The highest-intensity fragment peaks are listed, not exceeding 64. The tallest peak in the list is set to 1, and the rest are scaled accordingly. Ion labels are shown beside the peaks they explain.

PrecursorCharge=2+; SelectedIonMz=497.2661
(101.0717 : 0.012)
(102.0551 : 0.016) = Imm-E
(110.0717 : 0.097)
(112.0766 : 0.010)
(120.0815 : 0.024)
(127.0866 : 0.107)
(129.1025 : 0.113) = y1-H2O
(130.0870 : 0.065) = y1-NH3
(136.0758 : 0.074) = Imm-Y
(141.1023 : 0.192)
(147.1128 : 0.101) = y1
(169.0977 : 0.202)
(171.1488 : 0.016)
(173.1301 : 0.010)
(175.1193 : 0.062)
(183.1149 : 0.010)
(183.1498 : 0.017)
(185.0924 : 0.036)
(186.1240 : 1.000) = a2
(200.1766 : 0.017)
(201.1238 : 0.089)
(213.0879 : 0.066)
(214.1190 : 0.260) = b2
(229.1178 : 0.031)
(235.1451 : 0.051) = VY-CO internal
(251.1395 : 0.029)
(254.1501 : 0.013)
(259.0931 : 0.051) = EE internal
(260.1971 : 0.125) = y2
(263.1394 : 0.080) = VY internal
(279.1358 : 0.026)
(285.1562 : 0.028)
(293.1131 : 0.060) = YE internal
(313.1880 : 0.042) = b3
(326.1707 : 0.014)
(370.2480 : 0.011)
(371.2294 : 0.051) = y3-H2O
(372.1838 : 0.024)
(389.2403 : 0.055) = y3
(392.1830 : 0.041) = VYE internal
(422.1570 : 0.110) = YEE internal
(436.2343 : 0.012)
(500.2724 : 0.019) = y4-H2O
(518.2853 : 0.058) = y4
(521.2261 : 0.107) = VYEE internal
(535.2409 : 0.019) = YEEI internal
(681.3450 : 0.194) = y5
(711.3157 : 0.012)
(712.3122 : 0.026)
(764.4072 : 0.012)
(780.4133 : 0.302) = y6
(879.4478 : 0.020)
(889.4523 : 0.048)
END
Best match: NVVYEEIK (confidence 99%)
Modifications: none
Molecular formula: C45H72N10O15
Calculated mass: 992.5179 Da
Precursor mass error: -0.2 ppm
Share of listed intensity explained: 70%
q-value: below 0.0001
Protein match: Uncharacterized zinc protease YmxG (ymxG, Q04805)
Position in protein: 121-128
Observed mass: 992.518 Da
Order taken from the database: N1-V2

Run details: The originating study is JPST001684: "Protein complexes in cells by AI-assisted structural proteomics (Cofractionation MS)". The origin of the sample is Bacillus subtilis subsp. subtilis str. 168. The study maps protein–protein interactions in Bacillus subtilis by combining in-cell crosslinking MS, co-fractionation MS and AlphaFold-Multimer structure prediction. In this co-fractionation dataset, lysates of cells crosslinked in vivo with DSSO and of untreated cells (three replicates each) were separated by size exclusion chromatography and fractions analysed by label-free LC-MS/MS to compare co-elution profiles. Protease for the digest: trypsin. Acquired on Q Exactive.